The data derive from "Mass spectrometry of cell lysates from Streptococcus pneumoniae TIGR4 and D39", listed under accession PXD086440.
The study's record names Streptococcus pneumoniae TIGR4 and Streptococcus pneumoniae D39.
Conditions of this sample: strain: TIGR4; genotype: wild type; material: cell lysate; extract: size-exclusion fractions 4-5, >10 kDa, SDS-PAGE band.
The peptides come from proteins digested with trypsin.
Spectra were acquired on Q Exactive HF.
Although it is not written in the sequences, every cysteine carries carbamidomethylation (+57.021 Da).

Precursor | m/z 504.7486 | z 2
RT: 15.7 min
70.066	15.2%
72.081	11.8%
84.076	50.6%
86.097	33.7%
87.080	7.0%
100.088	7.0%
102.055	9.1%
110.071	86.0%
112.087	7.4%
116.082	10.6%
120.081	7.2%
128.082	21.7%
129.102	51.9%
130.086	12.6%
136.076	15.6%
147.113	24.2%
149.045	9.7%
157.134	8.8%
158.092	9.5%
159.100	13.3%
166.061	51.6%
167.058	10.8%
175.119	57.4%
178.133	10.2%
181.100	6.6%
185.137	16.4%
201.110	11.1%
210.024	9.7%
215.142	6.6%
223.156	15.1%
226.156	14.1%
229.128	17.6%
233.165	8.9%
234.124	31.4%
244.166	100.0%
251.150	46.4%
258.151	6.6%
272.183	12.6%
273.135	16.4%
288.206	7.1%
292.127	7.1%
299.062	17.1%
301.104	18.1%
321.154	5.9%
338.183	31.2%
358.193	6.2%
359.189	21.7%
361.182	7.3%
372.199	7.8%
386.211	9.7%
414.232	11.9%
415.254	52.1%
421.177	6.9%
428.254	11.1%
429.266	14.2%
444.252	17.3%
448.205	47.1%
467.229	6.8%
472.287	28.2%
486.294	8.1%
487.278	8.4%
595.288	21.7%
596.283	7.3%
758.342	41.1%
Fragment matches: y1 +R at 175.119; y2 +Y at 338.183; y3 +E at 467.229; y4 +Q at 595.288; y5 +Y at 758.342; y6^2 +H at 448.205; b2 +IH at 251.150; y1-NH3 at 158.092; y2-NH3 at 321.154; a2 at 223.156; a3 at 386.211; L/I immonium at 86.097; E immonium at 102.055; H immonium at 110.071; R-NH3 immonium at 112.087; Y immonium at 136.076
Best hit: IHYQEYR
ID confidence: 0.99
Mods: none
Chemical formula: C46H65N13O13
Monoisotopic mass: 1007.4825 Da
Mass error: +0.2 ppm
Explained intensity: 35%
Protein match: DNA gyrase subunit B (gyrB, P0A4L9)